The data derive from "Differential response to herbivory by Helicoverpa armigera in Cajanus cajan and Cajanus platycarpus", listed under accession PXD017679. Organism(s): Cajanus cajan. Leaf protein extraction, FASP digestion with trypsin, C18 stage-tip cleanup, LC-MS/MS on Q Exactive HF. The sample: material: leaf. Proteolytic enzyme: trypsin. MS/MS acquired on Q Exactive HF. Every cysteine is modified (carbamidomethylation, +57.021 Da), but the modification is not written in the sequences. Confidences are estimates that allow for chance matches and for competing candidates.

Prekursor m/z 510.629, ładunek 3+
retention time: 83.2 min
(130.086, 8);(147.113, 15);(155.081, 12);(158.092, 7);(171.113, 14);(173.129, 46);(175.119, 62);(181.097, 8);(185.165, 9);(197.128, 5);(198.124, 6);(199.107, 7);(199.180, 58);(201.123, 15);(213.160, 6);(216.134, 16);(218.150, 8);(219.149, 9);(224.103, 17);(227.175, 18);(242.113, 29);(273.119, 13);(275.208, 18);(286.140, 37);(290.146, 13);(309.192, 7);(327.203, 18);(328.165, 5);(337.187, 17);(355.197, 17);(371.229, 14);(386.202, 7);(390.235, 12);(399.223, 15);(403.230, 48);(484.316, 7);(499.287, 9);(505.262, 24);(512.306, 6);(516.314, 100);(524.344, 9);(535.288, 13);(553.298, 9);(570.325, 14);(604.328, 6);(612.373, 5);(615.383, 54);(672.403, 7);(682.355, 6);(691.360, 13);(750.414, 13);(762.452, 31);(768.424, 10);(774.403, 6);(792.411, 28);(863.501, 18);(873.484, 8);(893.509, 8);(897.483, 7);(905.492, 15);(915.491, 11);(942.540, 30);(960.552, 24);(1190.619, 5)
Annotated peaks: 175.119 [y_1 +R], 290.146 [y_2 +D], 403.230 [y_3 +L], 516.314 [y_4 +L], 615.383 [y_5 +V], 762.452 [y_6 +F], 863.501 [y_7 +T], 960.552 [y_8 +P], 216.134 [b_2 +SK], 570.325 [b_6], 768.424 [b_8 +PT], 915.491 [b_9 +F], 158.092 [y_1-NH3], 273.119 [y_2-NH3], 386.202 [y_3-NH3], 499.287 [y_4-NH3], 942.540 [y_8-H2O], 198.124 [b_2-H2O], 199.107 [b_2-NH3], 553.298 [b_6-NH3], 750.414 [b_8-H2O], 897.483 [b_9-H2O], 155.081 [int(PG)], 173.129 [int(SL-CO)], 185.165 [int(VL-CO)], 199.180 [int(LL-CO)], 201.123 [int(SL)], 213.160 [int(VL)], 224.103 [int(PGS-H2O)], 227.175 [int(LL)], 242.113 [int(PGS)], 355.197 [int(PGSL)], 399.223 [int(SLPT)]
Ranked matches:
  SKPGSLPTFVLLDR (confidence 99%)
PTMs: none
Molecular formula: C70H116N18O20
Monoisotopic mass: 1528.8613 Da
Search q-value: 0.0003
Protein match: Vacuolar-sorting receptor 1 (KK1_008006, A0A151U7I8)
Protein's organism: Cajanus cajan
Precursor neutral mass: 1528.865 Da